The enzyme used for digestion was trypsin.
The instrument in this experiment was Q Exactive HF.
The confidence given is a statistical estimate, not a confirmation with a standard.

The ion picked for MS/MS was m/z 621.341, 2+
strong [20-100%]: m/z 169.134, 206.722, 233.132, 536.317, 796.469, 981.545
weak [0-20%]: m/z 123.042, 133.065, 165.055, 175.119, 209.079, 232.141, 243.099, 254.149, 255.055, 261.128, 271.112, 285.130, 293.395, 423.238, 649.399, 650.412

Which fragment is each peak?
175.12 is y1 +R, 423.24 is y3 +TF, 536.32 is y4 +I, 649.40 is y5 +L, 796.47 is y6 +F, 981.55 is y8 +GQ, 261.13 is b2 +M[+15.9949]I, 254.15 is b3-CH4SO, 233.13 is a2

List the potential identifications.
M[+15.9949]IGQFLITFR, 0.99

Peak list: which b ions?
b2.

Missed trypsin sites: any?
No missed sites.

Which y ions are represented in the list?
y1, y3, y4, y5, y6 and y8.

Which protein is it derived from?
Ferrous iron transporter (PFDSM3638_03590, A0A5C0XNN9), residues 1 to 10.